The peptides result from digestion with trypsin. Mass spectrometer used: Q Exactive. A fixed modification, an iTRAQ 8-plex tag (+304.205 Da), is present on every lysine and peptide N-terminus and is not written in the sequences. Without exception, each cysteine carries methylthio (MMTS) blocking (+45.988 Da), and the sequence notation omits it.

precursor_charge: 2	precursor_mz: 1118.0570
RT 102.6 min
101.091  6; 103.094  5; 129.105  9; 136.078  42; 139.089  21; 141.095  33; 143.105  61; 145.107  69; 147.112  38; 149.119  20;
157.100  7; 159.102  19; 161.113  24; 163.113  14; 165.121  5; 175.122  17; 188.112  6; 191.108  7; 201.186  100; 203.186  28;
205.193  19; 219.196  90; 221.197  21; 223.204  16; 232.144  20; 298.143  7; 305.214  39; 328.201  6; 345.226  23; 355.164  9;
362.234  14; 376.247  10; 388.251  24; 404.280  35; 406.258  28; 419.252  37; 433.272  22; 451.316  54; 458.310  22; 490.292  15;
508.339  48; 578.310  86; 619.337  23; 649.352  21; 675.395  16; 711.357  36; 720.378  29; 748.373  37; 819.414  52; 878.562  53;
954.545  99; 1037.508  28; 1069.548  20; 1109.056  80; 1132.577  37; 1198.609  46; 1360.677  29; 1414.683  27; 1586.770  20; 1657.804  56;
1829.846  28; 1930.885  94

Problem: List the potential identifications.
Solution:
1. TGDAATTDEDGYYIILGR, near certain

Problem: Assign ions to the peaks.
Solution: Y immonium at 136.078, y1 at 175.122, y2 at 232.144, whole tag at 305.214, y3-17 at 328.201, y3 at 345.226, b1 at 406.258, y4 at 458.310, b3 at 578.310, b4 at 649.352, b5 at 720.378, y8 at 954.545, b8 at 1037.508, y9 at 1069.548, parent-18^2+ at 1109.056, y10 at 1198.609, y12 at 1414.683, y14 at 1586.770, y15 at 1657.804, y17 at 1829.846